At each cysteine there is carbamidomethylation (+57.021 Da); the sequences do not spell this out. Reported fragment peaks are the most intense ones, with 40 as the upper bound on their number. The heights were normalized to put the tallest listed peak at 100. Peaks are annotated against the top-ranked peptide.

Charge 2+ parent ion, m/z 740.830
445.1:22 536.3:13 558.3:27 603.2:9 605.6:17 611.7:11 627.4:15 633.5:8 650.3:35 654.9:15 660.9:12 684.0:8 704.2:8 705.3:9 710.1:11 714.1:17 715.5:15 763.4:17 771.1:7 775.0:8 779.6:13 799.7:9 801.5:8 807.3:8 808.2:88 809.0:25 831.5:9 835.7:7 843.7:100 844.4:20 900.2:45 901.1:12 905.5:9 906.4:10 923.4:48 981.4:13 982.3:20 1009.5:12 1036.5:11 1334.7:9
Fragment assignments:
- y4, 536.3
- y5, 650.3
- y6, 763.4
- y7, 923.4
- y8, 1036.5
- b3, 445.1
- b4, 558.3
- b6, 831.5
- y5-NH3, 633.5
- y7-NH3, 906.4
- b10 or y10-NH3, 1334.7
Matches: {"[Formyl]-TEWLCLNCQTK": "85%", "another sequence or form": "15%"}
Molecular formula: C62H97N17O21S2; Intensity explained: 27%

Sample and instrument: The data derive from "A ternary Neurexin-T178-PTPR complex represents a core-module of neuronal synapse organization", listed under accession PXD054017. The study covers Mus musculus and Rattus norvegicus. The protein sample was treated with trypsin for digestion. The fragment scans are low resolution (about ±0.5 m/z).